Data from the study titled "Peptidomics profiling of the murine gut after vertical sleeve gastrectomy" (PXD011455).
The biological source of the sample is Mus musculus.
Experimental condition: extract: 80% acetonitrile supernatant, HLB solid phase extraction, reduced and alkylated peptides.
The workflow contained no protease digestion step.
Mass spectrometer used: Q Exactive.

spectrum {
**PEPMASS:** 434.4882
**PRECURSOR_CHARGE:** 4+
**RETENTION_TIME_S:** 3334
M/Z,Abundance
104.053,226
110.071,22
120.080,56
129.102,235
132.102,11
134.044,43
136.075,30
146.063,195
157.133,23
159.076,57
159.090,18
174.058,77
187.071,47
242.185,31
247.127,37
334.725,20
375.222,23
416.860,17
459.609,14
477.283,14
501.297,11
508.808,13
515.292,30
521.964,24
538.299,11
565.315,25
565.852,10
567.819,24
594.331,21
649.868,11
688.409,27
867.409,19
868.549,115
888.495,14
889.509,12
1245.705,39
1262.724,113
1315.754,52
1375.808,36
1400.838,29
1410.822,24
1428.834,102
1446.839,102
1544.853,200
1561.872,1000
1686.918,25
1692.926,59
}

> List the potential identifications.
(ac)-MDAIKKKMQMLKLD (0.99)

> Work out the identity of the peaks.
134.044 -> y1 +D, 247.127 -> y2 +L, 375.222 -> y3 +K, 567.819 -> y9(2+), 1262.724 -> y10 +K, 1375.808 -> y11 +I, 688.409 -> y11(2+), 1446.839 -> y12 +A, 1561.872 -> y13 +D, 174.058 -> b1 +(ac)-M, 1245.705 -> y10-NH3, 1428.834 -> y12-H2O, 1544.853 -> y13-NH3, 146.063 -> a1, 159.076 -> int(DA-CO), 187.071 -> int(DA), 242.185 -> int(IK), 104.053 -> immonium M

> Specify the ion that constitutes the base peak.
You are looking at y13 at m/z 1561.872, which corresponds to the last 13 residues (DAIKKKMQMLKLD), charge 1+.

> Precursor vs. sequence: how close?
By calculation the m/z is 434.4883, which means an error of -0.3 ppm.

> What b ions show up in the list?
b1.